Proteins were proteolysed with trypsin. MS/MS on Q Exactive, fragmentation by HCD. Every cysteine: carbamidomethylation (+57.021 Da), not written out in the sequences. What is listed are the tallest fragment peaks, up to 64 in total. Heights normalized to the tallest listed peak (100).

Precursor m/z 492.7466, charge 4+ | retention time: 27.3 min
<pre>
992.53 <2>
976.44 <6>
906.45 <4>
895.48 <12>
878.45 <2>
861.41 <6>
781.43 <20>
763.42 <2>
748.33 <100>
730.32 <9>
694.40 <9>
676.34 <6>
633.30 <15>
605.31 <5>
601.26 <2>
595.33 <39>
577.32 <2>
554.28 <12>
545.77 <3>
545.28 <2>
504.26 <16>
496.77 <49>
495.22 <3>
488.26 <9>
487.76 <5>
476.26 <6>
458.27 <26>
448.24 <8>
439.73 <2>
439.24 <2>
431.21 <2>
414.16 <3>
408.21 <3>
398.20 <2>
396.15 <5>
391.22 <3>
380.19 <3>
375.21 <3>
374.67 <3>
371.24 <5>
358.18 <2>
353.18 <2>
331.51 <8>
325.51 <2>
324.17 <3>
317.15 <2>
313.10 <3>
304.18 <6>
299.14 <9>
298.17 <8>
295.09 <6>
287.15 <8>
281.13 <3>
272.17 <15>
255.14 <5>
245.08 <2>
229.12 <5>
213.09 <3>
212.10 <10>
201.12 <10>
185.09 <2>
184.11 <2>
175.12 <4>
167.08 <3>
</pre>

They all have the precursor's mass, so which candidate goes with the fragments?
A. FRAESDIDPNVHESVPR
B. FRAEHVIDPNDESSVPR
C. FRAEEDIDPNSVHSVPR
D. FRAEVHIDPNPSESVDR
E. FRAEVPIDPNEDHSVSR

(C)

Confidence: almost certain
Peak labels:
748.33 → b_6
496.77 → y_9^2+
595.33 → y_5
458.27 → y_4
781.43 → y_7
504.26 → b_4
272.17 → y_2
633.30 → b_5
554.28 → y_10^2+
895.48 → y_8
212.10 → internal PN
201.12 → internal DI-CO
694.40 → y_6
730.32 → b_6-H2O
299.14 → internal PNS
488.26 → y_9-NH3^2+
298.17 → y_5^2+
448.24 → y_8^2+
287.15 → b_2-NH3
331.51 → y_9^3+
304.18 → b_2
861.41 → b_7
976.44 → b_8
476.26 → a_4
487.76 → y_9-H2O^2+
229.12 → internal DI
371.24 → y_3
605.31 → a_5
255.14 → y_2-NH3
175.12 → y_1
374.67 → b_6^2+
391.22 → y_7^2+
281.13 → internal PNS-H2O
375.21 → b_3
545.77 → y_10-NH3^2+
414.16 → internal DPNS
324.17 → internal SVH
213.09 → internal DP
185.09 → internal DP-CO
545.28 → y_10-H2O^2+
398.20 → internal PNSV
763.42 → y_7-H2O
245.08 → internal ED
878.45 → y_8-NH3
184.11 → internal PN-CO
577.32 → y_5-H2O
992.53 → y_9
439.24 → y_8-H2O^2+
431.21 → b_7^2+
439.73 → y_8-NH3^2+
317.15 → b_5^2+